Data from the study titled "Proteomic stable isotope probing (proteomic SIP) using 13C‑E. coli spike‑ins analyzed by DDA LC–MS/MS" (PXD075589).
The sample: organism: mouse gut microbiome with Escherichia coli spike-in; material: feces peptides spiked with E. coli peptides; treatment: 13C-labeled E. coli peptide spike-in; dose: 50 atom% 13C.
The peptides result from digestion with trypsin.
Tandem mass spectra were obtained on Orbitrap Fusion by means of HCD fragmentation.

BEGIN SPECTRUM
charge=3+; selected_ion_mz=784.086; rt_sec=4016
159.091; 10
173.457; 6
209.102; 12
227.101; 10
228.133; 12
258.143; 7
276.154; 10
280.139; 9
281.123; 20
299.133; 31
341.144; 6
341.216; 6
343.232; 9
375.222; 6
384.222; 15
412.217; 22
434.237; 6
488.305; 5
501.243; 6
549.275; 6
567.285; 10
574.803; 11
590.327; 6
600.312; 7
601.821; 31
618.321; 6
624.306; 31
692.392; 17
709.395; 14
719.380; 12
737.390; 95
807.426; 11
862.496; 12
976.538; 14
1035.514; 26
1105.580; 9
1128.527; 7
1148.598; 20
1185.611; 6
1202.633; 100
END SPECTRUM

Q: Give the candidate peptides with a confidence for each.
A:
  AHASTVGIPSNLPENGLGFLVEK	99%

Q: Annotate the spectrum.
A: b2 at 209.102 | internal PE at 227.101 | internal NL at 228.133 | y2-H2O at 258.143 | y2 at 276.154 | b3 at 280.139 | internal PSN-H2O at 281.123 | internal PSN at 299.133 | internal PEN at 341.144 | y3 at 375.222 | internal IPSN at 412.217 | y4 at 488.305 | b6-H2O at 549.275 | b6 at 567.285 | b12++ at 574.803 | y11++ at 601.821 | b7 at 624.306 | y6 at 692.392 | a8 at 709.395 | b8-H2O at 719.380 | b8 at 737.390 | y15++ at 807.426 | y8 at 862.496 | y9 at 976.538 | b11 at 1035.514 | y10 at 1105.580 | b12 at 1148.598 | y11-NH3 at 1185.611 | y11 at 1202.633

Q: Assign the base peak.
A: Peak m/z 1202.633 -> y11: the last 11 residues (PENGLGFLVEK), charge 1+.